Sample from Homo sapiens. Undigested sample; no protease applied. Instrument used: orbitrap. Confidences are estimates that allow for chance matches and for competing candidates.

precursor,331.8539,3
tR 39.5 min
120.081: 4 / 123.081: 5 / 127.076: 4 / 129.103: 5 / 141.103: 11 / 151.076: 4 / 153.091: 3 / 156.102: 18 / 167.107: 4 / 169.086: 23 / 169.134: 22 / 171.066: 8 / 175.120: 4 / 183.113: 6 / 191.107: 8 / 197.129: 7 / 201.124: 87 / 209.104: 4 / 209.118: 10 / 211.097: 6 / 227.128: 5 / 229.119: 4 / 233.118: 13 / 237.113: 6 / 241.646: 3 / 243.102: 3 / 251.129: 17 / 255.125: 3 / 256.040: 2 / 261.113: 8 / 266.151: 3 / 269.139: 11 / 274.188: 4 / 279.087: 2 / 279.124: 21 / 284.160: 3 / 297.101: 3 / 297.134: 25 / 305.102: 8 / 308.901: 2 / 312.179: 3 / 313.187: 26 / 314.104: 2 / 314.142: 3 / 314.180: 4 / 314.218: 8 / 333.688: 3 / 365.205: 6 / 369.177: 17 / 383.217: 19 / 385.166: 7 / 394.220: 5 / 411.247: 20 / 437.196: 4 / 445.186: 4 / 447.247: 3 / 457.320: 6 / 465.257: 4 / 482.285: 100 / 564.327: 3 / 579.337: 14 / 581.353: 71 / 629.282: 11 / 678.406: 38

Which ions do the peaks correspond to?
internal-PV-CO at 169.13, internal-PV at 197.13, a(2) at 201.12, internal-AH at 209.10, b(2) at 229.12, y(4)++ at 241.65, internal-SPV-H2O at 266.15, y(2) at 274.19, internal-SPV at 284.16, internal-AHR at 365.21, y(3)-NH3 at 394.22, y(3) at 411.25, y(4)-NH3 at 465.26, y(4) at 482.29, y(5)-NH3 at 564.33, y(5) at 581.35, y(6) at 678.41

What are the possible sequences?
DISPVAHRV - firm, 99%

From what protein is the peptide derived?
Membrane progestin receptor beta (PAQR8, Q8TEZ7), residues 224 to 232.

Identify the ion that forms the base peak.
Peak at m/z 482.285, assigned y(4): the last 4 residues (AHRV), charge 1+.

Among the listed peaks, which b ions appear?
b2.